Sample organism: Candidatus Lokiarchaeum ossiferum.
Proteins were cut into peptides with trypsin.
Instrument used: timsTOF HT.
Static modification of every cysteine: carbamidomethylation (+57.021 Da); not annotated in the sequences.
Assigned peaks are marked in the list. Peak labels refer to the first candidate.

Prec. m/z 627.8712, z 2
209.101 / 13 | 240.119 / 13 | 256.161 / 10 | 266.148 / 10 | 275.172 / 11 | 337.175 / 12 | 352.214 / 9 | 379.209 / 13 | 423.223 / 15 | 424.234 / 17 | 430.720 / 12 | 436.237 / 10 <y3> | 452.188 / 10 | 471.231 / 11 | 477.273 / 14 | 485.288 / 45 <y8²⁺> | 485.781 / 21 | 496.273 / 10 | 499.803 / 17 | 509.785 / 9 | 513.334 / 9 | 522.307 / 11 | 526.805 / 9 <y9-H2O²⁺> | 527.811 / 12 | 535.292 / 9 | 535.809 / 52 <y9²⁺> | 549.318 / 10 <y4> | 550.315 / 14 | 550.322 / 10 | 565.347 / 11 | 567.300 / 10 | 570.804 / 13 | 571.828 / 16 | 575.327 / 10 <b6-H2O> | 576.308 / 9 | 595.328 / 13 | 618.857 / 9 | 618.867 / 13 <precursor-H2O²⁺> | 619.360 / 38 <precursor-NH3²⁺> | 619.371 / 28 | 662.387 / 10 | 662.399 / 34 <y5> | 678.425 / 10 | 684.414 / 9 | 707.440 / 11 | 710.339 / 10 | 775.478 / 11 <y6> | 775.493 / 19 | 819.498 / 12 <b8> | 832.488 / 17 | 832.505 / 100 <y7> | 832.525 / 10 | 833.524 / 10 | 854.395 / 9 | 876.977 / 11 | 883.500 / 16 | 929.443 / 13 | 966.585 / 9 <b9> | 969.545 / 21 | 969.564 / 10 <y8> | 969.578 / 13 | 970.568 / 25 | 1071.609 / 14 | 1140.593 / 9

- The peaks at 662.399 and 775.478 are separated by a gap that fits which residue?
  The match is leucine or isoleucine (L/I): gap 113.079, residue mass 113.084.

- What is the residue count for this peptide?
  It contains 11 residues.

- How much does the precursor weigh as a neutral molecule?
  1253.728 Da, calculated as (m/z − 1.00728) × 2.

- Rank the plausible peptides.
  LATHGILLFNR (99%)

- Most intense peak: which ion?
  m/z 832.505 represents y7, namely the last 7 residues (GILLFNR), charge 1+.

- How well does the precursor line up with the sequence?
  Theoretical m/z = 627.8695, thus error = +2.7 ppm.

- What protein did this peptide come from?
  30S ribosomal protein S7 (NEF87_001569, A0ABY6HS41), residues 46 to 56.